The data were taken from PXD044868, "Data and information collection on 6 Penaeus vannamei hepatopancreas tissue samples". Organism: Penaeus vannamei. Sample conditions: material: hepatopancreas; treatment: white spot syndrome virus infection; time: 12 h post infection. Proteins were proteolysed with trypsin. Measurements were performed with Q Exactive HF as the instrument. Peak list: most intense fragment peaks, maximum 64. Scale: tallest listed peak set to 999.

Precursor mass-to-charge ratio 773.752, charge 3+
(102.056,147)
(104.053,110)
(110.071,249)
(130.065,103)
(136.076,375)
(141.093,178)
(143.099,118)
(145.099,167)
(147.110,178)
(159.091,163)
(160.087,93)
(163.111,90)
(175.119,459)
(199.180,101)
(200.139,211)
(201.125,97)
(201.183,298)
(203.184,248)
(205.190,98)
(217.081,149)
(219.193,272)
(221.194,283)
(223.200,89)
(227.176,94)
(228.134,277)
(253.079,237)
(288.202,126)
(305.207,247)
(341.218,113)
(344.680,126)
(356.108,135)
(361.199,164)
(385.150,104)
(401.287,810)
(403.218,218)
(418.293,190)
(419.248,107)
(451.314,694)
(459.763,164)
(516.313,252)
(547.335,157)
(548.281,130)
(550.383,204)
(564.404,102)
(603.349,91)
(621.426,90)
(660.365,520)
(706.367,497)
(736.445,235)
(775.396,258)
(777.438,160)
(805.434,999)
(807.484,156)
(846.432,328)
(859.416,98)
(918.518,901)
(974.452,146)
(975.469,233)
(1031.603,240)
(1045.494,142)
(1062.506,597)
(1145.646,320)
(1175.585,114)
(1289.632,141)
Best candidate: [iTRAQ8plex]-NETGVLINISEADGSNLIR [near certain, 99%]
Mods: an iTRAQ 8-plex tag on the N-terminus
Monoisotopic mass: 2318.2385 Da
Matched intensity: 31%
Bond coverage: 8 of 18
Residues the ladder does not order: N1-G4, I9-N16
Marked peaks: {"E immonium": 102.056, "y1+": 175.119, "y2+": 288.202, "int(LIN)": 341.218, "y3+": 401.287, "b4+": 706.367, "a5+": 777.438, "b5+": 805.434, "b6+": 918.518, "b7+": 1031.603, "b8+": 1145.646}